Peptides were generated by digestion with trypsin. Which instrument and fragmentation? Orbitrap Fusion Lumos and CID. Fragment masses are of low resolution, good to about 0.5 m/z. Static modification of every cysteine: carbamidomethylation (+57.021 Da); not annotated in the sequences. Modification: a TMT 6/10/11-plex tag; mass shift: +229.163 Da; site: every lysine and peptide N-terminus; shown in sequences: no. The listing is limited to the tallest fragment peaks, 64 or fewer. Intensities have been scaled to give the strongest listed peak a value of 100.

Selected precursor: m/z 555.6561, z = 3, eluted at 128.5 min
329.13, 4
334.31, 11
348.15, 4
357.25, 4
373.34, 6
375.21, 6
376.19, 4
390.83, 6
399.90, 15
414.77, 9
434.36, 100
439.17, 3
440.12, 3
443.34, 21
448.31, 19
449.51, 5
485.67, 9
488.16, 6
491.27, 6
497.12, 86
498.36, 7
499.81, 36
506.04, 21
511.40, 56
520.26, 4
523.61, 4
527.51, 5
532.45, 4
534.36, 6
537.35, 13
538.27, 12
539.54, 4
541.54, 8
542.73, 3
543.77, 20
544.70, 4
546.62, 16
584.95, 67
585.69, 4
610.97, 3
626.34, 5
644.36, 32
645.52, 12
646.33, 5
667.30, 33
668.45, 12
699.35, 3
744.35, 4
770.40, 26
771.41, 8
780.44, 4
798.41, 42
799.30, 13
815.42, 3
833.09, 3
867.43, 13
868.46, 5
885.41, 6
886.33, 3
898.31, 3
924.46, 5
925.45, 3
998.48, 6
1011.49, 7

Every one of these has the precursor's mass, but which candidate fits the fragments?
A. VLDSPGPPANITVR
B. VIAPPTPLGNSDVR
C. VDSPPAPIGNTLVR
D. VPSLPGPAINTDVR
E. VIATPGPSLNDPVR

A
For the b and y ions, the match counts are 11 for A, 2 for B, 4 for C, 7 for D and 4 for E.

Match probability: 99%
What each peak is:
434.36  y8++
497.12  b8++
511.40  y10++
798.41  b6
644.36  b4
770.40  y7
448.31  b7++
399.90  b6++
799.30  b6 isotope
867.43  y8
645.52  b4 isotope
771.41  y7 isotope
375.21  y3
924.46  y9
626.34  b4-H2O
868.46  y8 isotope
357.25  y3-H2O
329.13  b1
780.44  b6-H2O
925.45  y9 isotope